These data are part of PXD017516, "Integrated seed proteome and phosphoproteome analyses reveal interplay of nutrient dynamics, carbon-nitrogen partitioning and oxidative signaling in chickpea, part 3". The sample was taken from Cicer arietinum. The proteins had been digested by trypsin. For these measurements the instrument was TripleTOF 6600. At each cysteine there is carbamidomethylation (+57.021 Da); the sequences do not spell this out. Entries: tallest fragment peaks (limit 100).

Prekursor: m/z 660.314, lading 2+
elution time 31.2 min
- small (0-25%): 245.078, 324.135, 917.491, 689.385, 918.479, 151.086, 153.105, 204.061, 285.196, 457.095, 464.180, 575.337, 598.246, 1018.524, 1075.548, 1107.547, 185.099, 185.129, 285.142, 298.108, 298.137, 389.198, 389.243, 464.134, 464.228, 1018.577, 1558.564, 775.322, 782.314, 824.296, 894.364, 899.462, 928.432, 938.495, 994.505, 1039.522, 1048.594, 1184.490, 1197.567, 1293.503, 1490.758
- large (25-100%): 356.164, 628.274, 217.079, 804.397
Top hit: DEGTLDNWITR (confident, 99%)
PTMs: none | Elemental formula: C56H86N16O21 | Share of listed intensity explained: 28% | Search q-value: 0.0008 | From protein: Nitrate reductase (LOC101498580, A0A1S2Z2G2) | Location: 73-83 | Taxon: Cicer arietinum | Precursor neutral mass: 1318.613 Da | Order taken from the database: D1-E2, W8-R11
Marked peaks: 217.08 is a2, 245.08 is b2, 575.34 is y4, 689.39 is y5, 804.40 is y6, 899.46 is y7-H2O, 917.49 is y7, 1018.52 is y8, 1075.55 is y9